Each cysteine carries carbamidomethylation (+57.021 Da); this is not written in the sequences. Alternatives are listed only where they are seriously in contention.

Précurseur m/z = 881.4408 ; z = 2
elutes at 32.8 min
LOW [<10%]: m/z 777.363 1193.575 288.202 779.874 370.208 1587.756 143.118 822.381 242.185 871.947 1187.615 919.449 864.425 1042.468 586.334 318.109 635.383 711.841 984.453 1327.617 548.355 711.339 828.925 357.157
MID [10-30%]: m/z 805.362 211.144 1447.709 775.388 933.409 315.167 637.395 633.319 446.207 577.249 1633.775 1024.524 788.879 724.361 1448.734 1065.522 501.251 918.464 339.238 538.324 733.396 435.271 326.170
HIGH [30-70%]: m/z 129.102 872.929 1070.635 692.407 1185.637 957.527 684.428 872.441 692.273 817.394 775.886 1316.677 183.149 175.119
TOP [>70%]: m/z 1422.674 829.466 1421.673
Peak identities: y1 = 175.119 | y2 = 288.202 | b3 = 315.167 | internal-GEM = 318.109 | y3 = 435.271 | b4 = 446.207 | y4 = 548.355 | b5 = 577.249 | y5 = 635.383 | b6 = 692.273 | y6 = 692.407 | y12^2 = 724.361 | a7 = 777.363 | y13-18^2 = 779.874 | y13^2 = 788.879 | b7 = 805.362 | y14^2 = 817.394 | y7 = 829.466 | precursor-18^2 = 872.441 | precursor-17^2 = 872.929 | b8 = 933.409 | y8 = 957.527 | y10 = 1185.637 | y11 = 1316.677 | b12 = 1327.617 | y12 = 1447.709 | b14 = 1587.756 | y14 = 1633.775
Proposed sequence: KGEMMDLQHGSLFLR
Match probability: 0.99
Formula: C76H124N22O22S2
Precursor error: -1.8 ppm
Intensity explained: 50%
Bond coverage: 14 of 14
Protein: L-lactate dehydrogenase A chain (LDHA, P00338)
Measured neutral mass: 1760.867 Da
Residues the ladder does not order: none

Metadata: The origin of the sample is Homo sapiens. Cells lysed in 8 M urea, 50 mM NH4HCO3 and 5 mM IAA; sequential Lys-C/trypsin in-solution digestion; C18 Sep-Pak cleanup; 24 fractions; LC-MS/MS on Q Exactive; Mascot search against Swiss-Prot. Fragmentation used: HCD.